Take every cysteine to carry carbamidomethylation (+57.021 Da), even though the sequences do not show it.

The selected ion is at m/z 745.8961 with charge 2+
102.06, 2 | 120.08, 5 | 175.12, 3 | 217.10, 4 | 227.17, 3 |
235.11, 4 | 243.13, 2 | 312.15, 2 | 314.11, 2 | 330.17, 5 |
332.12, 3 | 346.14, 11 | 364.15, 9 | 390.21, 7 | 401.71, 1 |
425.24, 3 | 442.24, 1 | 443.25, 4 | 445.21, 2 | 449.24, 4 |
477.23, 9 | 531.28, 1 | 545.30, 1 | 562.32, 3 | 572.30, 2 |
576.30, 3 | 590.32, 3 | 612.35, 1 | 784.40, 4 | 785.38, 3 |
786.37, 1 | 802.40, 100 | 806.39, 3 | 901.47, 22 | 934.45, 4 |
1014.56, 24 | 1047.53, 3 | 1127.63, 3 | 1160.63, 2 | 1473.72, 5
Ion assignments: 102.06 (imm E), 120.08 (imm F), 175.12 (y1), 217.10 (b2-H2O), 227.17 (int IL), 235.11 (b2), 243.13 (int EI), 312.15 (int SEI-H2O), 330.17 (int SEI), 346.14 (b3-H2O), 364.15 (b3), 390.21 (y3), 401.71 (y7^2), 449.24 (a4), 477.23 (b4), 562.32 (a5), 572.30 (b5-H2O), 590.32 (b5), 784.40 (y7-H2O), 785.38 (y7-NH3), 802.40 (y7), 901.47 (y8), 1014.56 (y9), 1127.63 (y10)
Match: FSEILVPTVDNTR
P(correct): 99%
Molecular formula: C66H107N17O22
Calculated monoisotopic mass: 1489.7777 Da
Intensity explained: 86%

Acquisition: The sample material stems from Drosophila melanogaster. Sample conditions: strain: w1118; material: sperm from seminal vesicles; time: 7 days old; medium: cornmeal medium. Peptides were produced with trypsin as the protease. Instrument = Q Exactive.